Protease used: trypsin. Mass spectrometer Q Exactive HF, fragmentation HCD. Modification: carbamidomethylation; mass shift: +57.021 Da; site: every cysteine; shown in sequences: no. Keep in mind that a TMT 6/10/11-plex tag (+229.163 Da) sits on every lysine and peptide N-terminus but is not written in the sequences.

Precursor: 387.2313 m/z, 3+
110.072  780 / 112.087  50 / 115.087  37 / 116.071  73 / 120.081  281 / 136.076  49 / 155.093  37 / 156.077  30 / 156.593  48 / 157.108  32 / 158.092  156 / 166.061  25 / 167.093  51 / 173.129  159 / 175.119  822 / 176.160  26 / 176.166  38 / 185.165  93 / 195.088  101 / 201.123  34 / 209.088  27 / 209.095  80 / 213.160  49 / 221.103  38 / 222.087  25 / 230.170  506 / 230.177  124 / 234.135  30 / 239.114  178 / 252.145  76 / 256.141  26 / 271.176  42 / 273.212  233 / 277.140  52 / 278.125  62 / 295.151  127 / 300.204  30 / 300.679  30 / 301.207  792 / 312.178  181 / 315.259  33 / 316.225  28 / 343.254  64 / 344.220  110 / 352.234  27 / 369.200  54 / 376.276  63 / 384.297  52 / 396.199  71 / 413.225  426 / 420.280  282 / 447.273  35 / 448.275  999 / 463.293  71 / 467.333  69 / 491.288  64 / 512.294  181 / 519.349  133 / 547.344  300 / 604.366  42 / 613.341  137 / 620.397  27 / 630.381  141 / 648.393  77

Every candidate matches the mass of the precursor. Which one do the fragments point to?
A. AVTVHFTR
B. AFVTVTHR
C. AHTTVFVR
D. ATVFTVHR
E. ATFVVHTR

Option: B; peptide: AFVTVTHR.

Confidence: almost certain, 99%
Identified fragments: 175.119 [y1], 312.178 [y2], 156.593 [y2++], 413.225 [y3], 512.294 [y4], 613.341 [y5], 301.207 [b1], 448.275 [b2], 547.344 [b3], 648.393 [b4], 157.108 [y1-H2O], 158.092 [y1-NH3], 295.151 [y2-NH3], 396.199 [y3-NH3], 630.381 [b4-H2O], 273.212 [a1], 420.280 [a2], 519.349 [a3], 620.397 [a4], 173.129 [internal-VT-CO], 201.123 [internal-VT], 221.103 [internal-TH-H2O], 239.114 [internal-TH], 110.072 [immonium H], 112.087 [immonium R-NH3], 120.081 [immonium F], 230.170 [whole tag]